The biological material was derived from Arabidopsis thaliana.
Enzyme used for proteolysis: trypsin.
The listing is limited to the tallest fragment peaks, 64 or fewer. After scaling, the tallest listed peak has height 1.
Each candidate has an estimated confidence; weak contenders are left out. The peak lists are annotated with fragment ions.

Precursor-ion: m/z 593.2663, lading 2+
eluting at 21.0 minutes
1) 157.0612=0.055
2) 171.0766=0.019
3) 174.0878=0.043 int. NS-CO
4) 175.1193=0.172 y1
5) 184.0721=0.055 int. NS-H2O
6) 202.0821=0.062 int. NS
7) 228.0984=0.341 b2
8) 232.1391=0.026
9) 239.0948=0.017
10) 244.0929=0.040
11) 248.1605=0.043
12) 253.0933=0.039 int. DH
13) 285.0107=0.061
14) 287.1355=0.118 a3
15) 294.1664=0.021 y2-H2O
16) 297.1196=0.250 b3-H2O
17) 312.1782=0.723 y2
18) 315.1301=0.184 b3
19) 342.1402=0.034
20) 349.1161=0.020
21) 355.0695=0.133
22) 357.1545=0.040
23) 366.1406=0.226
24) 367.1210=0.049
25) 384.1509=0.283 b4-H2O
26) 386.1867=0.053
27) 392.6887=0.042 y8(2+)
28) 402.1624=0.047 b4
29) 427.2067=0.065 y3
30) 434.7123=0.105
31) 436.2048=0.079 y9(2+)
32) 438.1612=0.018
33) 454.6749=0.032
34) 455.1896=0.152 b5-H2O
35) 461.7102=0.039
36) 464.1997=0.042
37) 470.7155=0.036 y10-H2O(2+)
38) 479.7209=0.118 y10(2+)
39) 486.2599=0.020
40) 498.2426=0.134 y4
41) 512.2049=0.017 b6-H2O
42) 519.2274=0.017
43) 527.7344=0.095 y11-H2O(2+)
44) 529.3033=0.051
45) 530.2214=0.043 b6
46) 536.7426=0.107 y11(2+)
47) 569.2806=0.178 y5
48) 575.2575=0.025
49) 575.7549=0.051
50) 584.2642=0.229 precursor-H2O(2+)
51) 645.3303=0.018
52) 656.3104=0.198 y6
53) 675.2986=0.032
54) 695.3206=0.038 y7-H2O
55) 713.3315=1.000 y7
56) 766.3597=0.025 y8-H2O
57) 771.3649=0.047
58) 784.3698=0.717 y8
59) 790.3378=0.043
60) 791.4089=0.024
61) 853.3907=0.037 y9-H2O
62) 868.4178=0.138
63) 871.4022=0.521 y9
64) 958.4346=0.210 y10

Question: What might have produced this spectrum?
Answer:
* [Acetyl]-ANSSAGSAADHR (almost certain)

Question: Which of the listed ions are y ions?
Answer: y1, y2, y3, y4, y5, y6, y7, y8, y9, y10 and y11.